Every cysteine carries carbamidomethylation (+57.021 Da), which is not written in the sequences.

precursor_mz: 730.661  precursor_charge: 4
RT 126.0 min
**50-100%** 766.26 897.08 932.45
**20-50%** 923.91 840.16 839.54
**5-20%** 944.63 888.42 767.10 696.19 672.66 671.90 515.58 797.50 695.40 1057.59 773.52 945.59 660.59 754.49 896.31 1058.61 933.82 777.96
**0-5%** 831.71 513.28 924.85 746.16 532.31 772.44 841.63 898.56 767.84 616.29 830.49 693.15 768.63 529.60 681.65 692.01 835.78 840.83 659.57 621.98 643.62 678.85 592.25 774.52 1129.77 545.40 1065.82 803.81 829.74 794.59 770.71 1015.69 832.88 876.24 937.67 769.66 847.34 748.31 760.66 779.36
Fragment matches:
mz,ion
766.26,y15^2+
839.54,y16^2+
932.45,y18^2+
513.28,b5
660.59,b6
773.52,b7
944.63,b10
695.40,b14^2+
774.52,b7 13C
945.59,b10 13C
Sequence: DGKVLFIGGGIANFTSPAVTFRAIARALG, confident, 99%
Mods: none
Elemental formula: C134H215N37O36
Intensity explained: 37%
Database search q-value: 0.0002
Source protein: Probable ATP-citrate synthase subunit 2 (SPAC22A12.16, O13907)
Taxon: Schizosaccharomyces pombe
Neutral mass: 2918.615 Da

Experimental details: Sample source (organism): Schizosaccharomyces pombe OY26. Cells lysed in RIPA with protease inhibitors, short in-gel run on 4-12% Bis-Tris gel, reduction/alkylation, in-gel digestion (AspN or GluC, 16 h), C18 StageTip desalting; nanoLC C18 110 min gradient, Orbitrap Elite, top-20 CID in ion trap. The sample: strain: oy26; material: whole cell lysate; extract: in-gel digest with AspN. The digestion used Asp-N. Mass spectrometer: LTQ Orbitrap Elite. Fragmentation method: CID. Fragment tolerance: 0.5 m/z.